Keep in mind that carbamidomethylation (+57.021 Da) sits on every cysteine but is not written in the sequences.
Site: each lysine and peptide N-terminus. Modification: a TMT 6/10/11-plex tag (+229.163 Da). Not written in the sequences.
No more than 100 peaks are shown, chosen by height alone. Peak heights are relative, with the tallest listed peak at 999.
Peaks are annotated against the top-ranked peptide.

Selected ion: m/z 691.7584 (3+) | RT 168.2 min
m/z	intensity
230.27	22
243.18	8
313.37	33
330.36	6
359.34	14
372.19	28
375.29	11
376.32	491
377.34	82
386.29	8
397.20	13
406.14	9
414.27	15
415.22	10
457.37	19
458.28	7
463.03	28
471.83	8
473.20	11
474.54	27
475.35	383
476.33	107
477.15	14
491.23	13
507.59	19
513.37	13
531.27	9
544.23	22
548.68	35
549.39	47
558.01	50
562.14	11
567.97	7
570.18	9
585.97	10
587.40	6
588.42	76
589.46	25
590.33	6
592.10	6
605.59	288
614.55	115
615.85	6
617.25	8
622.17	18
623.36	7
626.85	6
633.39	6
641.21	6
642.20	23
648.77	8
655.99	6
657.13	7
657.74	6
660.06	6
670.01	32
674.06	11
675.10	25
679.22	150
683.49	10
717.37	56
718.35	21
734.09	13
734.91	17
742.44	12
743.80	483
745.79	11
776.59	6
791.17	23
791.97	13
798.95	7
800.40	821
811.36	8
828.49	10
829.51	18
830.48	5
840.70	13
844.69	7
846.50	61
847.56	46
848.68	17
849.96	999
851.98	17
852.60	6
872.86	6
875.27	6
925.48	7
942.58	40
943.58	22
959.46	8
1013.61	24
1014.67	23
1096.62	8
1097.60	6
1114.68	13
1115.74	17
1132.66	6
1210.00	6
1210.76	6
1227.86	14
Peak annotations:
- y1, 376.32
- y1 isotope, 377.34
- b7-H2O++, 463.03
- y2, 475.35
- y2 isotope, 476.33
- y3, 588.42
- y3 isotope, 589.46
- b10-H2O++, 605.59
- b10++, 614.55
- b11-H2O++, 670.01
- b11++, 679.22
- y4, 717.37
- y4 isotope, 718.35
- b12++, 743.80
- b13-H2O++, 791.17
- b13++, 800.40
- y5, 846.50
- b14++, 849.96
- b8, 1013.61
Sequence: ALVQTSIATLEELVK (prob. 99%)
Modified residues: only the fixed ones
Chemical formula: C88[13C]8H167N19[15N]2O28
Mass error: +1.7 ppm
Explained intensity: 79%
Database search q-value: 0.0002
From protein: Cullin-associated NEDD8-dissociated protein 1 (PAPYR_1660, A0ABQ8UUC3)
Neutral mass: 2072.253 Da
Order taken from the database: A1-A8, T9-L10

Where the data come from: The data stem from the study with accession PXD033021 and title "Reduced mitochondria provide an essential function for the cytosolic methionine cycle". This one is from Paratrimastix pyriformis. Sample details: material: cells; tmt channels: differential centrifugation subcellular fractions (LOPIT). Digestion enzyme: trypsin. Fragmentation: CID; instrument: Orbitrap Fusion. MS2 resolution: low (0.5 m/z tolerance).